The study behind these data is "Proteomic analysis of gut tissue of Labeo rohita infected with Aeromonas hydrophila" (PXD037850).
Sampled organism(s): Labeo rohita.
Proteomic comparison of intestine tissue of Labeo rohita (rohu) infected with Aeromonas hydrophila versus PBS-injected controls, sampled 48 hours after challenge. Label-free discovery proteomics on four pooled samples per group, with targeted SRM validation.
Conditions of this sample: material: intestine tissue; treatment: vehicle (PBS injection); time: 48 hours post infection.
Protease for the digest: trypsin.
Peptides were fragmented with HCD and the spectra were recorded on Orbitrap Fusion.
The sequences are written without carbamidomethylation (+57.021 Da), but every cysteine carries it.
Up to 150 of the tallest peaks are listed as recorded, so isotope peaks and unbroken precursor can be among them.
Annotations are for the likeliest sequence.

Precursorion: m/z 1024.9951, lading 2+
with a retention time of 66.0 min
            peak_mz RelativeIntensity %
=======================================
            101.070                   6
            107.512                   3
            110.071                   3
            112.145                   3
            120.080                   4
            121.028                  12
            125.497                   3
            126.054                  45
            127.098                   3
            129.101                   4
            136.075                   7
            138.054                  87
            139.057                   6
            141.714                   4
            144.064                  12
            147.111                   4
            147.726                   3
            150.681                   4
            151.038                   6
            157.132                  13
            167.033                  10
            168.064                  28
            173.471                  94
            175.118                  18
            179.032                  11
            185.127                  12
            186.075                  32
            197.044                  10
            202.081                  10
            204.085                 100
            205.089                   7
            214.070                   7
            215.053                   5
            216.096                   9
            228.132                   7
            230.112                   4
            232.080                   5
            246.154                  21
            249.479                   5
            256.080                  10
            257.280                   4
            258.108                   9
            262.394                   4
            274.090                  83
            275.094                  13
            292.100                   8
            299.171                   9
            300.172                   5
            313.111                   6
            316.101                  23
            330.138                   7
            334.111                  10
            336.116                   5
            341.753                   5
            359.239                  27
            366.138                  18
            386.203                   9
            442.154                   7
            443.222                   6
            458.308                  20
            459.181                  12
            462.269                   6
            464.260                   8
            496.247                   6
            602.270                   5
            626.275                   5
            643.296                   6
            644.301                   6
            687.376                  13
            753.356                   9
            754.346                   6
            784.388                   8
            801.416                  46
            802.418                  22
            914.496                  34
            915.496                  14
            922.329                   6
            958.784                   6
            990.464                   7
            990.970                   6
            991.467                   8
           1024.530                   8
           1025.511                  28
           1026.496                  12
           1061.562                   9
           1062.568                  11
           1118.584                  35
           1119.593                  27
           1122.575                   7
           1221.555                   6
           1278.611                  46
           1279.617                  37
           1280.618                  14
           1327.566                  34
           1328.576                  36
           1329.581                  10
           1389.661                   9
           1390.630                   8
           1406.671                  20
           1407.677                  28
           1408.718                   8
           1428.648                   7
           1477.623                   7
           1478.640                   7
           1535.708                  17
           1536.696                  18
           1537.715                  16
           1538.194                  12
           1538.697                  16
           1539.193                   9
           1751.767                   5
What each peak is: y1 175.118, y2 246.154, y3 359.239, y4 458.308, y6 687.376, y7 801.416, y8 914.496, y9 1061.562, y10 1118.584, y11 1278.611, y12 1406.671, y13 1535.708, b2 185.127, b3 299.171, b4 386.203, b6 643.296, y7-NH3 784.388, y12-NH3 1389.661, b5-H2O 496.247, b6-NH3 626.275, b7-H2O 753.356, a2 157.132, int NSQ 330.138, int LNSQ 443.222, int NSQE 459.181, immonium Q 101.070, immonium F 120.080, y7 isotope 802.418, y8 isotope 915.496, y9 isotope 1062.568, y10 isotope 1119.593, y11 isotope 1279.617, y11 2nd isotope 1280.618, y12 isotope 1407.677
Likeliest peptide: ALNSQEQCGFINNDVLAR
Conf.: 99%
Modifications: only the fixed ones
Monoisotopic mass: 2047.9745 Da
Error: +0.5 ppm
Bond coverage: 15 of 17